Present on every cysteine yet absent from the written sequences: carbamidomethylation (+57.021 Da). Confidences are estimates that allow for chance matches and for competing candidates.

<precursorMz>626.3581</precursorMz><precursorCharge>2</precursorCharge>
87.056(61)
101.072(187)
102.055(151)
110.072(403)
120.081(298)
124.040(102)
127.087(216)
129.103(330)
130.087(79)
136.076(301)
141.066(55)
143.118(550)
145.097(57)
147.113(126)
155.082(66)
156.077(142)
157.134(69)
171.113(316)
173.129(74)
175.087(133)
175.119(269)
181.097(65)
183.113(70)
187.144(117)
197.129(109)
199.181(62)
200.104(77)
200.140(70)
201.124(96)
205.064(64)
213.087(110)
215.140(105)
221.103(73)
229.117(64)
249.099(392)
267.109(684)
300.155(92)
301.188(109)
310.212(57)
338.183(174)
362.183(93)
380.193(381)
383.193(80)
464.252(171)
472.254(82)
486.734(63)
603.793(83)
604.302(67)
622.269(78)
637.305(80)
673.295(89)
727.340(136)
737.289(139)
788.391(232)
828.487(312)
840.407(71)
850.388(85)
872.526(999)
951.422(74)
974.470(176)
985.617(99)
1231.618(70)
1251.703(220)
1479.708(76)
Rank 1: EHIPVLVYGPK
Conf.: 0.99
Modified residues: none | Explained intensity: 42% | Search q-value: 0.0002 | Neutral mass: 1250.702 Da | Order not shown by the fragments: E1-H2, P4-V7, G9-P10
Ion assignments: 147.113 (y(1)), 301.188 (y(3)), 464.252 (y(4)), 872.526 (y(8)), 985.617 (y(9)), 267.109 (b(2)), 380.193 (b(3)), 129.103 (y(1)-H2O), 130.087 (y(1)-NH3), 249.099 (b(2)-H2O), 362.183 (b(3)-H2O), 102.055 (a(1)), 310.212 (int. IPV), 110.072 (Imm-H), 136.076 (Imm-Y)

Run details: The biological source of the sample is Enterobacter cloacae. Protein digestion was performed with trypsin. Instrument: Q Exactive Plus. These are deconvoluted peaks, so an ion of higher charge, the precursor included, can appear at its 1+ m/z.